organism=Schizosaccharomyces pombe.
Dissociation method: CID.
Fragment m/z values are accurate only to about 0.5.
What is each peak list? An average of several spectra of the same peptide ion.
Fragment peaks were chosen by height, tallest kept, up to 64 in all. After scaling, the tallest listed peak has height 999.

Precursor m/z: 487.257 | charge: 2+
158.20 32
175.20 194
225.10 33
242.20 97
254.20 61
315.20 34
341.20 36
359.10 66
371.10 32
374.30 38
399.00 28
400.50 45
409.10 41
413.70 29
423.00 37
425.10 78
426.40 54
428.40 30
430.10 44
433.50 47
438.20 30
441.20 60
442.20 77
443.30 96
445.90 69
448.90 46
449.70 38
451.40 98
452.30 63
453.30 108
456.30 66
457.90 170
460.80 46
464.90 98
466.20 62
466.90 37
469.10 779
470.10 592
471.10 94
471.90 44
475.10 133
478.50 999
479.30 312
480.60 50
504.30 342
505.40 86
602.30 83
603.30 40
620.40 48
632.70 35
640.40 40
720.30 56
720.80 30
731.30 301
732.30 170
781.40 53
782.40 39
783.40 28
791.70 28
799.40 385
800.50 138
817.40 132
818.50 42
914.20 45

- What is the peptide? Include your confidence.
  1. RPTDTIDR 0.95

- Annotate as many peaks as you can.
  {"y1": 175.20, "b2": 254.20, "a4": 442.20, "b4-NH3": 453.30, "parent-H2O^2+": 478.50, "y4": 504.30, "y4 13C": 505.40, "y5-NH3": 602.30, "y5-NH3 13C": 603.30, "y6": 720.30, "b7-H2O": 781.40, "b7": 799.40, "b7 13C": 800.50, "y7": 817.40, "y7 13C": 818.50}